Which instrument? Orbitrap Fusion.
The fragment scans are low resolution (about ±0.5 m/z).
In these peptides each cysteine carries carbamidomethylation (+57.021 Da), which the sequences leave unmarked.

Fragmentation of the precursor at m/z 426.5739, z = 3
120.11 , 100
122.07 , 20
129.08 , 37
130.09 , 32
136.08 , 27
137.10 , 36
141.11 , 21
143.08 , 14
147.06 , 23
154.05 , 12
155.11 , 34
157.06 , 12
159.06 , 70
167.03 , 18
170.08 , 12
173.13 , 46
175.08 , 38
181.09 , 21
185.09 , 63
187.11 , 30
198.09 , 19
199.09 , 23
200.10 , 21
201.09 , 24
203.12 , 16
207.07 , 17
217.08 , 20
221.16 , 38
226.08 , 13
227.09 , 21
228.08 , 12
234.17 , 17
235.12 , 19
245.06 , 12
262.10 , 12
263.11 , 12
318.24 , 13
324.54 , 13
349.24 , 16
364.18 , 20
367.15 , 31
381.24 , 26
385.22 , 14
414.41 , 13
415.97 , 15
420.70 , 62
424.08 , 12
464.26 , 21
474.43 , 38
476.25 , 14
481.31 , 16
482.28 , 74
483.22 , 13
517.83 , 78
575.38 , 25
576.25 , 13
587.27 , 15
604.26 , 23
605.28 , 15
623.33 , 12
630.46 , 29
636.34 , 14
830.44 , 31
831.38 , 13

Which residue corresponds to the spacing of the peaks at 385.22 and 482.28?
The gap amounts to 97.06; the matching residue is proline (P) at residue mass 97.05.

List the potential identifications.
QDSVSLR(+10.01)PSIR(+10.01)
Estimated confidence: secure

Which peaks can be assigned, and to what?
m/z 185.09: y1
m/z 385.22: y3
m/z 482.28: y4
m/z 381.24: y6^2
m/z 474.43: y8^2
m/z 517.83: y9^2
m/z 575.38: y10^2
m/z 464.26: y4-H2O
m/z 226.08: b2-H2O
m/z 227.09: b2-NH3
m/z 630.46: b6 or y5-H2O
m/z 420.70: precursor-H2O^3
m/z 483.22: y4 isotope

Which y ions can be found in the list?
y1, y3, y4, y6, y8, y9 and y10.

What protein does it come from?
RNA polymerase II elongation factor ELL (ELL, P55199), residues 45 to 55.

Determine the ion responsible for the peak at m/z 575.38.
The ion y10^2 accounts for m/z 575.38: the last 10 residues (DSVSLRPSIR), charge 2+.